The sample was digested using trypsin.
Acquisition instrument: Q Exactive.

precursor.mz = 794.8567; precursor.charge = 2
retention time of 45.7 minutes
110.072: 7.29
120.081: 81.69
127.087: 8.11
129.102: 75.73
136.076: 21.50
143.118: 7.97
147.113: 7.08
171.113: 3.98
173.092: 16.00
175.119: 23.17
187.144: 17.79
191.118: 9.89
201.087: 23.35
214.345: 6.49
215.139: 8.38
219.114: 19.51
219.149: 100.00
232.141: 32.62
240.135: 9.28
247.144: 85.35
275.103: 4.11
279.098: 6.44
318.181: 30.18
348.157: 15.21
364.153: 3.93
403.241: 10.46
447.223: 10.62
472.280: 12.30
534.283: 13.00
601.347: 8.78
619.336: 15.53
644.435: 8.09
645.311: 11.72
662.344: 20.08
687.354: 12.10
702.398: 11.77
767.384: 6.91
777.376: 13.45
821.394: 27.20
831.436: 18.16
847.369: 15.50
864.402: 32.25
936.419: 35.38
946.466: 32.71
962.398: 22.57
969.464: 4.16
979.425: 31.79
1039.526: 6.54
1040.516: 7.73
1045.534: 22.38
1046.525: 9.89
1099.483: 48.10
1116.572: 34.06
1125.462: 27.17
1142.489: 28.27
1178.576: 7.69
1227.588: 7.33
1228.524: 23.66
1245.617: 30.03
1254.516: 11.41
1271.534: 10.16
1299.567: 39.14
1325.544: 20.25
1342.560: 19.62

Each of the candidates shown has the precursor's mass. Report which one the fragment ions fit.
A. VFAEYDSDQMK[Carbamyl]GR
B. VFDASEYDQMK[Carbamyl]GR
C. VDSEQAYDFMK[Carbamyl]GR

A, sequence VFAEYDSDQMK[Carbamyl]GR.

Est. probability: 90%
Fragment annotation:
* 120.081 = imm(F)
* 136.076 = imm(Y)
* 173.092 = internal AE-CO
* 175.119 = y1+
* 191.118 = internal FA-CO
* 201.087 = internal AE
* 219.114 = internal FA
* 219.149 = a2+
* 232.141 = y2+
* 247.144 = b2+
* 279.098 = internal YD
* 318.181 = b3+
* 348.157 = internal FAE
* 364.153 = internal AEY
* 403.241 = y3+
* 447.223 = b4+
* 534.283 = y4+
* 645.311 = y5-NH3+
* 662.344 = y5+
* 847.369 = y7-NH3+
* 864.402 = y7+
* 962.398 = y8-NH3+
* 979.425 = y8+
* 1125.462 = y9-NH3+
* 1142.489 = y9+
* 1254.516 = y10-NH3+
* 1271.534 = y10+
* 1325.544 = y11-NH3+
* 1342.560 = y11+